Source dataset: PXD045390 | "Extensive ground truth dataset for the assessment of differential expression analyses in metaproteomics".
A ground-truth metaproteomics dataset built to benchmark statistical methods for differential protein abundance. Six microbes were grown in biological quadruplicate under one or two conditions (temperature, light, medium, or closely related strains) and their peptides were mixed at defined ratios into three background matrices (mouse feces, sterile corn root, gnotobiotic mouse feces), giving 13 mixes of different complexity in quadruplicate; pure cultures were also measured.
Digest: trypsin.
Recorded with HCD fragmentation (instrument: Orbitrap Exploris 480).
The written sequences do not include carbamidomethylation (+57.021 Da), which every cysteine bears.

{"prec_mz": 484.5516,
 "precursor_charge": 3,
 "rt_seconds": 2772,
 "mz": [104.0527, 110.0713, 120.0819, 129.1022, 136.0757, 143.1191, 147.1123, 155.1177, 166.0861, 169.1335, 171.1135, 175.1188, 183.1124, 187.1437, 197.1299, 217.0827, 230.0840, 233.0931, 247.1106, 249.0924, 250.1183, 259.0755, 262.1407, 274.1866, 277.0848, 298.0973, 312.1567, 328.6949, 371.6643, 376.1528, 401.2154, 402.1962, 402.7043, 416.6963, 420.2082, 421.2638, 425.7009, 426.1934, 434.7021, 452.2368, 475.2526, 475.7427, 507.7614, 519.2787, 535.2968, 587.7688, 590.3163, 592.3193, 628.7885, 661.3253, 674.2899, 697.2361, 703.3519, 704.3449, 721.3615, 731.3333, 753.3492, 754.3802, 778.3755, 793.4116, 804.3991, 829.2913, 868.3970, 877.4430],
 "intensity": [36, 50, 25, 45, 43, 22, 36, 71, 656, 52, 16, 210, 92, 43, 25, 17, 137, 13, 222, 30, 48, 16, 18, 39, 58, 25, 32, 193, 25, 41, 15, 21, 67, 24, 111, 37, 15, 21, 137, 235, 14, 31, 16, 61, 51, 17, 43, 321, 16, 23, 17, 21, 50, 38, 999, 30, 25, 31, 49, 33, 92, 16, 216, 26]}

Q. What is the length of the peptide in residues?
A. Length: 13 residues.

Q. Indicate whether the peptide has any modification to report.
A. No, nothing to report.

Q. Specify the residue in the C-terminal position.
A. Lysine, symbol K.

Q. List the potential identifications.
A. NYCHVGMAVGTDK
Reliability: firm, 99%

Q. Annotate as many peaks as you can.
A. 147.1123 (y1), 262.1407 (y2), 420.2082 (y4), 519.2787 (y5), 590.3163 (y6), 721.3615 (y7), 778.3755 (y8), 877.4430 (y9), 507.7614 (y10^2+), 587.7688 (y11^2+), 129.1022 (y1-H2O), 402.1962 (y4-H2O), 703.3519 (y7-H2O), 250.1183 (a2), 104.0527 (immonium M), 110.0713 (immonium H), 136.0757 (immonium Y)
Likely also present: VM[Oxidation]EGNFVR, 2+, precursor 484.24. Ions: 175.1188 (y1), 247.1106 (b2), 274.1866 (y2), 376.1528 (b3), 535.2968 (y4), 592.3193 (y5), 868.3970 (y7)